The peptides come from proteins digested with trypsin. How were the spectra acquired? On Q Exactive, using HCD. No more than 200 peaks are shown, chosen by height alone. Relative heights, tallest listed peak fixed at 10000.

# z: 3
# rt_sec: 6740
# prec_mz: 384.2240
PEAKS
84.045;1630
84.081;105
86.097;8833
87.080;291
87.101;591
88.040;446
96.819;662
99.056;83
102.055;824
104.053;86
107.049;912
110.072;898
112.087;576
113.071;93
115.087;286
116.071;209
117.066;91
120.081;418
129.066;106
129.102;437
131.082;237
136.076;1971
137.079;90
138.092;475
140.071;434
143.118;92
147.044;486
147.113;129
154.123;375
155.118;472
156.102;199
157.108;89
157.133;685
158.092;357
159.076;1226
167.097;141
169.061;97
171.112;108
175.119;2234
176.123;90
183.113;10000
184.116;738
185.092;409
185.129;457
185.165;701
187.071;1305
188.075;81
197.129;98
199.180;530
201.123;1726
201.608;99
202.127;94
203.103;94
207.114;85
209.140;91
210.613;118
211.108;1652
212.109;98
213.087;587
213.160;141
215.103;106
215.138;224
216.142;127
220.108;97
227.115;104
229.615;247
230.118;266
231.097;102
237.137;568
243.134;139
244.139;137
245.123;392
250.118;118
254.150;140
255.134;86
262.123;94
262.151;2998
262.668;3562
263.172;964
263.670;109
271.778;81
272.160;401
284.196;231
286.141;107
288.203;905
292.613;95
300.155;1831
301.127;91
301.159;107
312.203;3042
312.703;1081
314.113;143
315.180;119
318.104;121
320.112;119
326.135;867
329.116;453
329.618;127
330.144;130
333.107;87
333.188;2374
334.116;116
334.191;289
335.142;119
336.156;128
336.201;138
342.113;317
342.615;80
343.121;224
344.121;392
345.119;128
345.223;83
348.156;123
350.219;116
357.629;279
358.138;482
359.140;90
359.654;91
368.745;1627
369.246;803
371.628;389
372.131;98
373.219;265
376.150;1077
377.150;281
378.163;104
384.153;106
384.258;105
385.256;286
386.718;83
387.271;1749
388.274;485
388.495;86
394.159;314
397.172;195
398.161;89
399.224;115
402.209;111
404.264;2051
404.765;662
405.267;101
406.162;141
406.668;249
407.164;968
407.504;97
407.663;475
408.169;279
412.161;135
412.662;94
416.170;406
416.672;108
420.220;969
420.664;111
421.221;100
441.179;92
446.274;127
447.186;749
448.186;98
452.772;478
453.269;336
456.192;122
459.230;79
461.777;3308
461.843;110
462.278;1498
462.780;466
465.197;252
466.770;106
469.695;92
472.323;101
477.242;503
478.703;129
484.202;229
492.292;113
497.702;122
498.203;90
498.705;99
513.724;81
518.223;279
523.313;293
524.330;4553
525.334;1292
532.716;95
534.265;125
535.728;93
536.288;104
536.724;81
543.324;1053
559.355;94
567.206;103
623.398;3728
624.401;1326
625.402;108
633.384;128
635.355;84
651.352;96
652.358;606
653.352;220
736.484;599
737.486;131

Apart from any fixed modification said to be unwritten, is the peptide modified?
No, there is none to report.

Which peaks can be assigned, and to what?
y_1 +R 175.119; y_2 +I 288.203; y_3 +V 387.271; y_4 +H 524.330; y_4++ 262.668; y_5 +V 623.398; y_5++ 312.203; y_6 +I 736.484; y_6++ 368.745; y_7++ +A 404.264; y_8++ +D 461.777; y_1-H2O 157.108; y_1-NH3 158.092; y_8-H2O++ 452.772; b_2-H2O 211.108; b_3-H2O 326.135; b_4-H2O 397.172; a_1 102.055; a_2 201.123; int AI-CO 157.133; int DA-CO 159.076; int AI 185.129; int IV-CO 185.165; int DA 187.071; int VH-CO 209.140; int IV 213.160; int VD 215.103; int VH 237.137; int AIV 284.196; int VDA 286.141; int DAI 300.155; int VHV 336.201; int IVH 350.219; int VDAI 399.224; imm. E-H2O 84.045; imm. L/I 86.097; imm. D 88.040; imm. H 110.072; imm. R-NH3 112.087; imm. L/I 13C 87.101; y_1 13C 176.123; int DA 13C 188.075; a_2 13C 202.127; b_2-H2O 13C 212.109; y_4++ 13C 263.172; int DAI 13C 301.159; y_5++ 13C 312.703; y_6++ 13C 369.246; y_3 13C 388.274; y_7++ 13C 404.765; y_7++ 13C2 405.267; y_8-H2O++ 13C 453.269; y_8++ 13C 462.278; y_8++ 13C2 462.780; y_4 13C 525.334; y_5 13C 624.401; y_5 13C2 625.402; y_6 13C 737.486

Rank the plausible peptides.
EVDAIVHVIR, confident

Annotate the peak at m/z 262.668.
Identity of m/z 262.668: y_4++ - the last 4 residues (HVIR), charge 2+.

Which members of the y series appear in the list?
y1, y2, y3, y4, y5, y6, y7 and y8.

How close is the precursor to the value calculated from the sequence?
The computed m/z is 384.2241; the error is therefore -0.4 ppm.

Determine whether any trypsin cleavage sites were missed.
It has none.